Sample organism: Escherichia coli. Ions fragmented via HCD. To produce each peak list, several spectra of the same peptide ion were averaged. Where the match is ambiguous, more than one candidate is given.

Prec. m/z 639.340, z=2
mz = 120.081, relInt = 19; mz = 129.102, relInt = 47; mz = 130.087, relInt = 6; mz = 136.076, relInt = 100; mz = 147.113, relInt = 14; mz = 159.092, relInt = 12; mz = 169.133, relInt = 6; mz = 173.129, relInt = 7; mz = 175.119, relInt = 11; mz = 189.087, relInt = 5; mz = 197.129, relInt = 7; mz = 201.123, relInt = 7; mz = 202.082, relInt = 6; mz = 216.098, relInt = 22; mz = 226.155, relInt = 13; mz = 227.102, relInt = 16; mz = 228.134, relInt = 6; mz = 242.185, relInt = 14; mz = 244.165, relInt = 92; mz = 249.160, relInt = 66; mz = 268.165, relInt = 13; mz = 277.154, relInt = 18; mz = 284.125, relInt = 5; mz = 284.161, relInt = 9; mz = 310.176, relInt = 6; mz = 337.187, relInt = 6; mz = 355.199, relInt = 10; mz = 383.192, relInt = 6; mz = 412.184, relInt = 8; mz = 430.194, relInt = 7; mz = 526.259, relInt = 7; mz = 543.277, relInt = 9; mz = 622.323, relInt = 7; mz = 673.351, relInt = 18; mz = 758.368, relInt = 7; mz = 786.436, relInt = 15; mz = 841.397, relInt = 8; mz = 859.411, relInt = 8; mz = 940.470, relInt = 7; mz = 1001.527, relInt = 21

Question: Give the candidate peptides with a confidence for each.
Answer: LYSQLSNLDPK
Chance of being right: 0.99

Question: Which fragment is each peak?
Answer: 129.102 y1-H2O; 130.087 y1-NH3; 136.076 Y immonium; 147.113 y1; 173.129 internal LS-CO; 201.123 internal LS; 202.082 internal SN; 216.098 internal SQ; 226.155 y2-H2O; 228.134 internal NL; 244.165 y2; 249.160 a2; 277.154 b2; 430.194 internal SNLD; 673.351 y6; 786.436 y7; 1001.527 y9